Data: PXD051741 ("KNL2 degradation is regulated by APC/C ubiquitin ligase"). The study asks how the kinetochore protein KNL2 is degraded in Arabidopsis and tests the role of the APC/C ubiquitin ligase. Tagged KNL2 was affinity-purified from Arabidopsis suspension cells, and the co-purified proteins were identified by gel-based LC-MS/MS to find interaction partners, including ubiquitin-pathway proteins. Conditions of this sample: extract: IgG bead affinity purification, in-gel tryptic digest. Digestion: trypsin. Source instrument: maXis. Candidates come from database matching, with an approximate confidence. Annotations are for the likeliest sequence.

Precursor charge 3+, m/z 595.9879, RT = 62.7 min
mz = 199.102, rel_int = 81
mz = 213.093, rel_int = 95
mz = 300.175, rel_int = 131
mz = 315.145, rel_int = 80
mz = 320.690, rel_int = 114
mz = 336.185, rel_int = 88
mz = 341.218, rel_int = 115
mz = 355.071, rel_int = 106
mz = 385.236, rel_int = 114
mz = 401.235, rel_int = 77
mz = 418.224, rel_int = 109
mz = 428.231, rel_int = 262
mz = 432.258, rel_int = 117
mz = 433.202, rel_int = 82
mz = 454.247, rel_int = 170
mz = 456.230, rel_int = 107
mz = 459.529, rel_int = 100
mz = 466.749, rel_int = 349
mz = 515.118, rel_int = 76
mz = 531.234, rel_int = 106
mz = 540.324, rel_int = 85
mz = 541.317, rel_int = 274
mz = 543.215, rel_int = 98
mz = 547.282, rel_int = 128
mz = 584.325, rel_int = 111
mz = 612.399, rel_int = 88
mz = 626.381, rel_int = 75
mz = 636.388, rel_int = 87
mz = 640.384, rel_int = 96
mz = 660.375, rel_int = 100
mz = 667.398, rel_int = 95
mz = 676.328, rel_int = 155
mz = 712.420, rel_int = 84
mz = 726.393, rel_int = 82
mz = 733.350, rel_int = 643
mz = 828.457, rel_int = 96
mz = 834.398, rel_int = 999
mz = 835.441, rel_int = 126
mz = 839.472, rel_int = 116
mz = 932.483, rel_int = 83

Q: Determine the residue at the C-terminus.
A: Arginine (R).

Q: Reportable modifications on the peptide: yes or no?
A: No, none.

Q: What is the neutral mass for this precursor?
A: Neutral mass = 3 × (m/z − 1.00728) = 1784.942 Da.

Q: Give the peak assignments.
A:
432.258,y4
547.282,y5 +D
676.328,y6 +E
733.350,y7 +G
834.398,y8 +T
300.175,b2 +IW
428.231,b3 +Q
541.317,b4 +L
640.384,b5 +V
839.472,b7 +QA
315.145,int. WQ
341.218,int. QLV

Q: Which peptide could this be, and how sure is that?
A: {"IWQLVQAITGEDSAVR": 0.99}

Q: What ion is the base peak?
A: m/z 834.398 = y8; the last 8 residues (TGEDSAVR), charge 1+.

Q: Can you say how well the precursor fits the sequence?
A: The calculated m/z is 595.9880, so the error is -0.1 ppm.

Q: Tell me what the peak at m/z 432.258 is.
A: m/z 432.258 = y4; the last 4 residues (SAVR), charge 1+.

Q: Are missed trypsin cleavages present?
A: Zero missed sites.